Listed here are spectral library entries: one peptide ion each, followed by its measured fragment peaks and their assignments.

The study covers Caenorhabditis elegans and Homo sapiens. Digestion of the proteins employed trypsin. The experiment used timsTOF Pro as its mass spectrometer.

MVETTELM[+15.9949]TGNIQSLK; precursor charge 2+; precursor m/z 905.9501
214.093	1	?
347.230	4	y3
360.156	3	b3
362.156	1	?
433.213	1	a4
443.178	2	?
459.266	1	?
461.206	2	b4
474.183	1	?
475.286	3	y4
480.979	1	?
490.485	1	?
537.461	1	?
544.246	5	b5-H2O
551.177	1	?
562.259	2	b5
567.023	1	?
582.672	1	?
588.358	3	?
594.469	2	?
602.930	1	?
622.293	1	?
628.728	1	?
644.983	1	?
647.292	1	?
663.314	1	?
673.292	5	b6-H2O
675.851	3	y12++
681.739	1	?
687.730	2	?
691.280	4	?
700.826	1	?
702.418	3	y6
703.306	1	?
750.892	1	?
759.432	7	y7
761.433	1	?
763.397	2	?
776.371	1	?
777.848	1	?
781.883	1	y14-H2O++
786.368	2	b7-H2O
789.363	1	?
804.380	5	b7
840.919	1	?
843.379	1	?
860.481	8	y8
873.954	6	p-CH4SO++
874.443	1	?
877.348	1	?
933.497	1	?
934.405	1	?
943.509	1	?
948.415	1	?
951.405	4	b8
983.492	1	?
1007.511	12	y9
1052.451	4	b9
1065.480	1	?
1121.594	1	?
1134.560	1	?
1181.467	1	?
1193.575	1	?
1249.628	3	y11
1337.603	1	?
1348.582	1	?
1351.711	2	?
1451.751	6	y13
1534.704	2	b14-NH3
1544.768	2	?
1580.761	8	y14
1583.782	3	?
1591.769	2	?
1692.875	1	?
1728.867	2	?
1775.861	3	?
1792.874	18	?
1794.848	7	?
1810.892	100	p
Confidence: 0.99

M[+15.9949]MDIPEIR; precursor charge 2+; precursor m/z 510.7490
132.953	1	?
144.621	1	?
151.760	1	?
213.635	1	?
251.085	9	a2
270.181	8	?
279.085	21	b2
303.089	8	?
311.069	13	?
312.100	7	?
314.199	11	?
357.214	11	?
394.110	21	b3
413.224	15	?
441.761	2	?
442.220	17	?
468.244	9	?
473.246	10	?
479.244	8	?
498.269	12	?
502.231	13	p-NH3++
514.298	100	y4
515.292	2	?
543.572	2	?
553.335	9	?
609.374	8	y5-H2O
612.360	2	?
627.382	40	y5
640.380	77	?
685.817	2	?
742.401	61	?
753.458	9	?
754.458	16	?
755.472	5	?
761.717	4	?
853.533	7	?
873.450	19	y7
947.499	2	?
956.477	24	?
1063.961	2	?
Confidence: 0.98

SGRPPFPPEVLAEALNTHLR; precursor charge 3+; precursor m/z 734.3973
262.143	1	?
270.049	1	?
301.160	2	b3
307.674	3	?
373.153	1	?
383.098	1	?
387.209	1	?
398.213	1	b4
405.555	2	?
409.198	1	?
411.132	2	?
418.721	2	b8++
419.226	2	?
421.011	2	?
423.225	2	internal-PPEV
425.268	2	y3
430.108	2	?
444.721	4	?
450.241	2	?
456.291	2	?
457.239	2	?
465.879	3	?
473.239	2	?
480.229	3	?
483.493	2	?
505.305	2	?
509.750	2	?
526.309	1	y4
529.488	2	?
532.772	11	b10++
533.284	2	?
540.806	1	?
554.278	2	?
558.281	1	?
565.145	1	?
566.090	2	?
569.844	1	?
571.316	2	?
575.323	2	?
584.332	2	?
589.322	4	b11++
601.325	1	?
603.819	2	?
606.317	1	?
611.847	2	?
614.333	14	?
620.312	1	?
625.324	2	?
630.639	2	?
640.331	2	?
642.334	13	b6
651.320	1	?
668.836	2	?
674.951	1	?
675.869	1	?
684.367	1	?
689.363	2	b13++
689.848	3	?
704.406	1	?
713.356	2	?
724.886	5	b14++
726.338	2	?
728.730	5	p-NH3+++
741.397	2	?
747.931	2	?
751.208	1	?
753.427	5	y6
789.394	1	?
803.456	2	?
806.034	2	?
817.411	1	?
824.473	15	y7
830.432	1	?
832.405	2	?
844.426	2	?
888.419	1	?
888.546	2	?
947.468	3	b9-H2O
951.511	5	?
953.512	7	y8
965.478	12	b9
973.464	2	?
1001.509	3	?
1006.543	1	y9-H2O
1009.527	2	?
1014.040	1	b19++
1024.554	3	y9
1025.559	12	?
1029.415	1	?
1036.586	4	?
1064.544	6	b10
1066.555	4	?
1137.593	12	?
1177.642	4	b11
1205.626	13	?
1230.646	1	b12-H2O
1248.636	8	?
1560.836	8	?
2202.185	100	?
2206.245	5	?
Confidence: 0.99